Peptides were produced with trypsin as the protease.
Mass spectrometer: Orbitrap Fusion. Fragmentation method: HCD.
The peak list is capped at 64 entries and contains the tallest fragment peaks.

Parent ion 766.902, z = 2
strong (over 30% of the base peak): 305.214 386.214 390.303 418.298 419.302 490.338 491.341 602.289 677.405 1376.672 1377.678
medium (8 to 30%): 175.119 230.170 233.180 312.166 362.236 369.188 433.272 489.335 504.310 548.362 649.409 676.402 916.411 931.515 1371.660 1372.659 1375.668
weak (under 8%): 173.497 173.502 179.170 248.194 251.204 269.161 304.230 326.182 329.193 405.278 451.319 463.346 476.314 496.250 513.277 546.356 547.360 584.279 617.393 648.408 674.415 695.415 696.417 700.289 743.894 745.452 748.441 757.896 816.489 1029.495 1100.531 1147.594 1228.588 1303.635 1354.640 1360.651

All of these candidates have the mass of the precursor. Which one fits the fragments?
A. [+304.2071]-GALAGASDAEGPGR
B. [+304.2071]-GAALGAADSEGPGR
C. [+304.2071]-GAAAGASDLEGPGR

Answer: B

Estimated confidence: near certain
Ion assignments:
y1	175.12
whole tag	305.21
y3-NH3	312.17
y3	329.19
b1	362.24
y4-NH3	369.19
y4	386.21
a2	405.28
b2	433.27
a3	476.31
b3	504.31
y6-H2O	584.28
y6	602.29
b4	617.39
b5	674.42
y7-NH3	700.29
b6	745.45
precursor-H2O 2+	757.90
b7	816.49
y10	916.41
b8	931.52
y11	1029.50
y12	1100.53
b10	1147.59